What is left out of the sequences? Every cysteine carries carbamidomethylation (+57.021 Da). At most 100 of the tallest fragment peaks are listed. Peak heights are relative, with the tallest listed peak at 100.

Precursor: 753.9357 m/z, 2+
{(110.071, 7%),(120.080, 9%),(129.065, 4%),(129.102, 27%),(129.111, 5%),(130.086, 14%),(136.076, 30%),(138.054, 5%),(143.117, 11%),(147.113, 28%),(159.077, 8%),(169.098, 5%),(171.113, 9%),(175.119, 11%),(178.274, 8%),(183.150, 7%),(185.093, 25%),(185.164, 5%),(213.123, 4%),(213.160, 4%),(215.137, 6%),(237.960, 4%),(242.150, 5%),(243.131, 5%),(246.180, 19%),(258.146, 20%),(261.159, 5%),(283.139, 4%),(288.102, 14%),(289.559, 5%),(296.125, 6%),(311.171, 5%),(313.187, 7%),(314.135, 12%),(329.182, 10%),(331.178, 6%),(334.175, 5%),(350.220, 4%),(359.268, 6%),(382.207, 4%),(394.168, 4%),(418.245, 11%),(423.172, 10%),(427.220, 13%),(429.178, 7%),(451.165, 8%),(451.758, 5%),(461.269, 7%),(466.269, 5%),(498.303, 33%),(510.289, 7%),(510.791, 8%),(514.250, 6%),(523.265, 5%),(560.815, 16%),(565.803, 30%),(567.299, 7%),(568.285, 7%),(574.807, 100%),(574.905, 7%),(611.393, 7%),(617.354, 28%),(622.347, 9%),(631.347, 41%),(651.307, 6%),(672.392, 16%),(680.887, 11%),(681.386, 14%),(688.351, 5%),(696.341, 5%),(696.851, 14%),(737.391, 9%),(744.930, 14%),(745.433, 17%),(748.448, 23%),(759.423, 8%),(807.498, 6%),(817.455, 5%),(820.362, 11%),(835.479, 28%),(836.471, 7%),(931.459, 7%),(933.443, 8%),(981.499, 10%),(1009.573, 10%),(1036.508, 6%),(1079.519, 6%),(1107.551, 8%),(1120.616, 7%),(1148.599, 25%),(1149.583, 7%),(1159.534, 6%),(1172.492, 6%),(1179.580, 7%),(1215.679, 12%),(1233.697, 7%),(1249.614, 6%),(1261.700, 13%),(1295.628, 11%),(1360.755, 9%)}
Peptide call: RLIDLHSPSEIVK
Match confidence: 99%
Mods: none
Calculated mass: 1505.8566 Da
Precursor mass error: +0.2 ppm
Bonds covered: 8 of 12
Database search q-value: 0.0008
Species: Homo sapiens
Labelled peaks:
147.11,y1
246.18,y2
359.27,y3
672.39,y6
759.42,y7
1009.57,y9
498.30,b4
611.39,b5
748.45,b6
835.48,b7
418.25,b7 2+
510.29,b9 2+
1148.60,b10
574.81,b10 2+
1261.70,b11
631.35,b11 2+
1360.76,b12
680.89,b12 2+
129.10,y1-H2O
130.09,y1-NH3
1107.55,y10-NH3
817.46,b7-H2O
565.80,b10-H2O 2+
622.35,b11-H2O 2+
129.11,a1
1120.62,a10
1233.70,a11
744.93,precursor-H2O 2+
745.43,precursor-NH3 2+
185.09,internal SP
185.16,internal IV-CO
213.16,internal IV
296.13,internal PSE-H2O
314.14,internal PSE
427.22,internal PSEI
110.07,H immonium
510.79,b9 2+ 13C
681.39,b12 2+ 13C

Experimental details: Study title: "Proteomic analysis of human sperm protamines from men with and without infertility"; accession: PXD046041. In terms of species, the sample is from Homo sapiens. Sample conditions: material: sperm; extract: acid-extracted protamines, gel bands of protamine 1 and 2. Enzyme: trypsin. Measured on Orbitrap Fusion Lumos.